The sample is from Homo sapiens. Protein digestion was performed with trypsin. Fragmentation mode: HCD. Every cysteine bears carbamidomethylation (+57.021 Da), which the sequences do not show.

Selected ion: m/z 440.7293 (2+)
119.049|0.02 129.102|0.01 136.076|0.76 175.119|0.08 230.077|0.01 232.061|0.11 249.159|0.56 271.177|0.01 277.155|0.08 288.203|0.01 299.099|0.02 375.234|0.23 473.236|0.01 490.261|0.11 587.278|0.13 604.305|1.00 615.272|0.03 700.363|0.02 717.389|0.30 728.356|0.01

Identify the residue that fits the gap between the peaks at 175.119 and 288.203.
Here the gap is 113.084, a match for leucine or isoleucine (L/I) with its residue mass of 113.084.

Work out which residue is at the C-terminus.
Arginine (R).

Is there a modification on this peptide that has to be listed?
The answer is no.

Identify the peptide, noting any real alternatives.
  YLNDSLR [99%]

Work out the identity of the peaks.
136.076 imm Y, 175.119 y1, 230.077 internal-ND, 249.159 a2, 271.177 y2-NH3, 277.155 b2, 288.203 y2, 375.234 y3, 473.236 y4-NH3, 490.261 y4, 587.278 y5-NH3, 604.305 y5, 700.363 y6-NH3, 717.389 y6